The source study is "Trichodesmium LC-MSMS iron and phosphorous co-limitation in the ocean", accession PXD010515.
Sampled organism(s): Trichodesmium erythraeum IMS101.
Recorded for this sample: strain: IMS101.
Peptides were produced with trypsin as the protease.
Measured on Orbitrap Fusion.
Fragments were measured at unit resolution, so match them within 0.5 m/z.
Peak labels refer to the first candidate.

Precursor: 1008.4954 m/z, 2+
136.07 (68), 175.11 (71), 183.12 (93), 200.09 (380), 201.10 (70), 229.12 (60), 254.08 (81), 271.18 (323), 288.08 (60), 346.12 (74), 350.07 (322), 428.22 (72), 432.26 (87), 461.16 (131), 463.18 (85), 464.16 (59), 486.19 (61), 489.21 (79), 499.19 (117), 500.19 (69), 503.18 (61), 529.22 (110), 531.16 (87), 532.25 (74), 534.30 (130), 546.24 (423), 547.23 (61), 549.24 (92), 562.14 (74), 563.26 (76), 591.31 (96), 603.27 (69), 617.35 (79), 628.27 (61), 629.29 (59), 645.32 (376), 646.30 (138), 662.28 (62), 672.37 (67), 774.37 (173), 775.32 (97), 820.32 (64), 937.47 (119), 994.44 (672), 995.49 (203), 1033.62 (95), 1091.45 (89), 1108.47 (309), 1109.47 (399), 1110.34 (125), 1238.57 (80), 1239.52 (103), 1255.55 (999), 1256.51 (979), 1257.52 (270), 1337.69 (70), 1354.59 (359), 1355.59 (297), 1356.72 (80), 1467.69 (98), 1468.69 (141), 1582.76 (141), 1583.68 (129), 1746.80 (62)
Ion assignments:
ion	m/z
y1 +R	175.11
y2 +L	288.08
y4 +GS	432.26
y5 +G	489.21
y6 +G	546.24
y7 +V	645.32
y8 +E	774.37
y9 +Y	937.47
y10 +G	994.44
y11 +N	1108.47
y12 +F	1255.55
y13 +V	1354.59
y14 +L	1467.69
y15 +D	1582.76
b2 +AQ	200.09
b3 +A	271.18
b5 +YD	549.24
b6 +L	662.28
y6-NH3	529.22
y11-NH3	1091.45
y12-NH3	1238.57
y13-NH3	1337.69
b2-NH3	183.12
b3-NH3	254.08
b5-H2O	531.16
imm Y	136.07
y6 iso1	547.23
y7 iso1	646.30
y8 iso1	775.32
y10 iso1	995.49
y12 iso1	1256.51
y13 iso1	1355.59
y15 iso1	1583.68
Hits:
- AQAYDLVFNGYEVGGGSLR (0.99)
Chemical formula: C90H134N24O29; Mass error: +0.7 ppm; Bonds covered: 16 of 18; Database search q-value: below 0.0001; Source protein: Aspartate--tRNA(Asp/Asn) ligase (aspS, Q112K0); Location: 477-495; Species: Trichodesmium erythraeum